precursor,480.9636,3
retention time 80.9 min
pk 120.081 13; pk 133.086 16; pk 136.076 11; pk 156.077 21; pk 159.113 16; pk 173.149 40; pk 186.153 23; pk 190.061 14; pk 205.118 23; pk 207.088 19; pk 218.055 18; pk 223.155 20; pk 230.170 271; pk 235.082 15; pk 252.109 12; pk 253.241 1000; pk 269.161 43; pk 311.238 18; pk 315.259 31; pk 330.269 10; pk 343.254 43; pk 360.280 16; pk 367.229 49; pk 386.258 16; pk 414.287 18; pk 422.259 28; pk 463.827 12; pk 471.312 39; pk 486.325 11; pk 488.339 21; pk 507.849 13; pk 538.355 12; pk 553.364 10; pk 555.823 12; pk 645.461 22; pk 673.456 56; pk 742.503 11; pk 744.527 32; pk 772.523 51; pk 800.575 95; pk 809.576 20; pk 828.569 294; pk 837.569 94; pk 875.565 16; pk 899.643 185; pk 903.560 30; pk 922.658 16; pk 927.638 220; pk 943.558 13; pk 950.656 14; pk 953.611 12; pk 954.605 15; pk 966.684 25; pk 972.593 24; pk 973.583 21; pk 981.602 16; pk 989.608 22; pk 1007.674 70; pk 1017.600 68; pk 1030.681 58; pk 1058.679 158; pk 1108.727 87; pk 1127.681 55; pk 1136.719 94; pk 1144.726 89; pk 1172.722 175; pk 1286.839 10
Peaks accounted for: 230.17 (whole tag), 269.16 (y(2)), 315.26 (a(1)), 343.25 (b(1)), 471.31 (b(2)), 800.58 (a(3)), 828.57 (b(3)), 899.64 (a(4)), 927.64 (b(4)), 1030.68 (a(5)), 1058.68 (b(5)), 1144.73 (a(6)), 1172.72 (b(6))
Peptide: (+229.16)-LQK(+229.16)VMNHI
Chance of being right: 95%
Modified residues: a TMT 6/10/11-plex tag on the N-terminus and a TMT 6/10/11-plex tag on K3; Elemental formula: C59[13C]8H115N15[15N]2O15S; Monoisotopic mass: 1439.8688 Da; Cleavages seen: 6 of 7; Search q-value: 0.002; Protein: E3 ubiquitin-protein ligase RNF213 (RNF213, Q63HN8); Termini: one end was not made by the enzyme; Order taken from the database: H7-I8

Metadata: Organism of origin: Homo sapiens. Conditions of this sample: material: colon tissue (tumor and matched normal adjacent tissue); clinical group: colorectal cancer patient; extract: MHC class I immunoprecipitation (W6/32); tmt channels: normal adjacent tissue (126) and tumor (127N). Digestion: trypsin. MS instrument: Orbitrap Exploris 480.